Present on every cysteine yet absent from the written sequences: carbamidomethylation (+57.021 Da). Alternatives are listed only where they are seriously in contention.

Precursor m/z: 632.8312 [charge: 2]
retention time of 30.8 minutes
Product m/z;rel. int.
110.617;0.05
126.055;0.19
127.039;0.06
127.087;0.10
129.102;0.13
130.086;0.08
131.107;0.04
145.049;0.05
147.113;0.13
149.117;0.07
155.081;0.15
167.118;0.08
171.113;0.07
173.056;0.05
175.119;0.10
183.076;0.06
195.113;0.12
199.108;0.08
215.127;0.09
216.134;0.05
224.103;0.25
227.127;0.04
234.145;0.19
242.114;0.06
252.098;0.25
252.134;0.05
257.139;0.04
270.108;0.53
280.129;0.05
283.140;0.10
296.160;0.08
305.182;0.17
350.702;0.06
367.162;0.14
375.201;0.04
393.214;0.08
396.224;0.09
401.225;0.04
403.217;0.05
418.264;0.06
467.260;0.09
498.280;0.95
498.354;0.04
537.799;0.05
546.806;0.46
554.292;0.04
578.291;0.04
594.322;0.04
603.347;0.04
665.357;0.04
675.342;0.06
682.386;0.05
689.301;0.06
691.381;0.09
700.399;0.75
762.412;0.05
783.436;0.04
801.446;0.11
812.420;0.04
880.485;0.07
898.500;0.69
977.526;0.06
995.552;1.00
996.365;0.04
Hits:
  DGPPPTPGGAIASK (confidence 99%)
Mods: none
Mass error: +1.5 ppm
Backbone bonds with an ion: 10 of 13
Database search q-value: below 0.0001
Source protein: Uncharacterized protein (CHLRE_02g091900v5, A0A2K3E1D8)
Protein positions: 1026-1039
Protein's organism: Chlamydomonas reinhardtii
Order not fixed by the main ion series: D1-G2, G8-A10
Fragment annotation:
m/z 995.552: y11
m/z 498.280: y11++
m/z 700.399: y8
m/z 898.500: y10
m/z 270.108: b3
m/z 546.806: y12++
m/z 252.098: b3-H2O
m/z 234.145: y2
m/z 305.182: y3
m/z 155.081: int(GP)
m/z 367.162: b4
m/z 129.102: y1-H2O
m/z 147.113: y1
m/z 195.113: int(PP)
m/z 801.446: y9
m/z 283.140: int(PGGA)
m/z 127.087: int(GP-CO)
m/z 396.224: int(PGGAI)
m/z 467.260: int(PGGAIA)
m/z 199.108: int(PT)
m/z 130.086: y1-NH3
m/z 167.118: int(PP-CO)
m/z 296.160: int(PPT)
m/z 393.214: int(PPPT)
m/z 171.113: int(PT-CO)
m/z 880.485: y10-H2O
m/z 350.702: y8++
m/z 418.264: y4
m/z 242.114: a3
m/z 173.056: b2
m/z 216.134: y2-H2O
m/z 682.386: y8-H2O
m/z 537.799: y12-H2O++
m/z 252.134: int(GPP)
m/z 603.347: y7
m/z 401.225: y9++
m/z 783.436: y9-H2O

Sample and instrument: The sample is from Chlamydomonas reinhardtii. Cilia isolated by pH shock deciliation and sucrose gradient; RIPA lysis, acetone precipitation, reduction/alkylation, trypsin digestion in SDC; nano-LC C18 (EASY-nLC1200) on Q Exactive HF-X, DDA top 20 HCD; label-free quantification. enzyme=trypsin. The peptide ions were fragmented by HCD.